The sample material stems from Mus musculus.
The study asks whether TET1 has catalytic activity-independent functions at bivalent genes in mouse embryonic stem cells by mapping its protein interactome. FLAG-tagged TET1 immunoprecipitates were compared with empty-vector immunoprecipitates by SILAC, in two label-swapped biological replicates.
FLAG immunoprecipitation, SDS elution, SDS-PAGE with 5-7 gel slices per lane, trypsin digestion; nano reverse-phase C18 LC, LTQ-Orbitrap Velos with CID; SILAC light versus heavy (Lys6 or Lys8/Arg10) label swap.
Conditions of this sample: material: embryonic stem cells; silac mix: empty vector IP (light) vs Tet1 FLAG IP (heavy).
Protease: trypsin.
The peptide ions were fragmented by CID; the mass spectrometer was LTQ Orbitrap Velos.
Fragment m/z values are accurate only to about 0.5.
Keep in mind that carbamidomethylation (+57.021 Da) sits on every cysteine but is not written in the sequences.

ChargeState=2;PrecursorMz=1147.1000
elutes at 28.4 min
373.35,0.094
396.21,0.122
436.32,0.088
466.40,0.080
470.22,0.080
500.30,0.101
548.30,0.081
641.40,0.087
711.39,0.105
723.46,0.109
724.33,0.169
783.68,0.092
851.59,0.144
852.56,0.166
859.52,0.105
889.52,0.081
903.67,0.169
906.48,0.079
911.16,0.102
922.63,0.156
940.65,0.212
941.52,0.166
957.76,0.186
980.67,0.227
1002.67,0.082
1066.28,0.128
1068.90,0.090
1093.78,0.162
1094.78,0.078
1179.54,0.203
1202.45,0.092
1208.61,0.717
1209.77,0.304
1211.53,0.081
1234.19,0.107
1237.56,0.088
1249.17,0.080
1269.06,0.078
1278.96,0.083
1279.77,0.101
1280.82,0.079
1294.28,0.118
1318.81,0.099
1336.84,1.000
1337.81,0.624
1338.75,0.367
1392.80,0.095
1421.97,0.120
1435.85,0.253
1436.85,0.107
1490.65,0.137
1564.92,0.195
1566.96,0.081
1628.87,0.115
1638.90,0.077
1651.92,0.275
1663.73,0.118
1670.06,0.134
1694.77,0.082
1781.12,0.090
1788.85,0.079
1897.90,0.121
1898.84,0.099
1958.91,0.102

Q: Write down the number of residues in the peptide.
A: Peptide length = 21 residues.

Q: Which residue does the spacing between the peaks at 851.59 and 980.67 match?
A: Observed 129.08, residue mass 129.04, matched to glutamate (E).

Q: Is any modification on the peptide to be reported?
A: Yes, the following: a heavy SILAC label on K21.

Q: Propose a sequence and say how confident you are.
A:
1. EAALTNEEVGADLEQVEVLQK(+8.01) [very high, 99%]

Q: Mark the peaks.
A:
- y3, 396.21
- b7-H2O, 711.39
- y6, 723.46
- y7, 851.59
- b9-NH3, 940.65
- b9, 957.76
- y8, 980.67
- y9, 1093.78
- y9 iso1, 1094.78
- y10, 1208.61
- y10 iso1, 1209.77
- y11, 1279.77
- y11 iso1, 1280.82
- y12-H2O, 1318.81
- y12, 1336.84
- y12 iso1, 1337.81
- y13, 1435.85
- y13 iso1, 1436.85
- y14, 1564.92
- b16-H2O, 1651.92
- b16, 1670.06
- b18, 1897.90
- b18 iso1, 1898.84

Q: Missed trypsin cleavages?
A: None.

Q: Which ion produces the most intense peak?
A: Peak m/z 1336.84 -> y12: the last 12 residues (GADLEQVEVLQK), charge 1+.